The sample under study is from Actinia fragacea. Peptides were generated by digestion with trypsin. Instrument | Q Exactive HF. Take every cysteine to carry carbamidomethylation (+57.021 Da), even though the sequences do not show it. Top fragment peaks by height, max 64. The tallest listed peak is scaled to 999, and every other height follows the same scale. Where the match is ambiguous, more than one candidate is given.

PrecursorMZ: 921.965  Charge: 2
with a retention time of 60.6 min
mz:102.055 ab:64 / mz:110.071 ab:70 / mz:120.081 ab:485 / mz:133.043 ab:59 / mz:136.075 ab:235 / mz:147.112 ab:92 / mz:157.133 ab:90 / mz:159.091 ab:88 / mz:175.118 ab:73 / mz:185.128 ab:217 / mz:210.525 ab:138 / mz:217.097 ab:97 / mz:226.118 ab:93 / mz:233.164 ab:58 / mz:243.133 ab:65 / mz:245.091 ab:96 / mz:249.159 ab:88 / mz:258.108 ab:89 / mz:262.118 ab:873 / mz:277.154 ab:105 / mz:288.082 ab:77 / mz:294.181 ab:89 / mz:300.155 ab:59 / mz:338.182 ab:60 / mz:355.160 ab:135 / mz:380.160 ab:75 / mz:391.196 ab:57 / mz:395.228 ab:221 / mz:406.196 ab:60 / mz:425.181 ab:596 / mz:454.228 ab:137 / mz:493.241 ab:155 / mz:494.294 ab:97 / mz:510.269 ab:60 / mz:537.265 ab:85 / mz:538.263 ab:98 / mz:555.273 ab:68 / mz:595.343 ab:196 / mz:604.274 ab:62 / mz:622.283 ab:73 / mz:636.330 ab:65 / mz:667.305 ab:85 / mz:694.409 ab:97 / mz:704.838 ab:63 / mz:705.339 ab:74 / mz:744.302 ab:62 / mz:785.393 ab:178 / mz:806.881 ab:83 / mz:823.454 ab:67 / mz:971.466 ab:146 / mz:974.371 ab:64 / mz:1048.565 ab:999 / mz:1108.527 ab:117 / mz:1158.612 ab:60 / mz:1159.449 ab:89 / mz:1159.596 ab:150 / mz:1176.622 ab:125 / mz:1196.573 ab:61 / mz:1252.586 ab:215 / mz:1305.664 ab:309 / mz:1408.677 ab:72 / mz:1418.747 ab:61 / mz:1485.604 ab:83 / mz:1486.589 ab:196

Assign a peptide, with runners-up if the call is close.
FNYLEQPQEVTVTFK
Confidence: 0.99

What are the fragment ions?
1048.565: y9
262.118: b2
425.181: b3
120.081: imm. F
1305.664: y11
136.075: imm. Y
395.228: y3
595.343: y5
1159.596: y10-NH3
454.228: PQEV internal
355.160: EQP internal
1176.622: y10
277.154: y2-NH3
538.263: b4
694.409: y6
494.294: y4
245.091: b2-NH3
226.118: QP internal
147.112: y1
294.181: y2
258.108: EQ internal
667.305: b5
555.273: PQEVT internal
823.454: y7
243.133: LE internal
102.055: imm. E
1418.747: y12
406.196: YLE internal
510.269: a4
1158.612: y10-H2O
391.196: NYL internal

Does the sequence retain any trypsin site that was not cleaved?
There are none.

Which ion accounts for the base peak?
The m/z 1048.565 peak is y9, meaning the last 9 residues (PQEVTVTFK), charge 1+.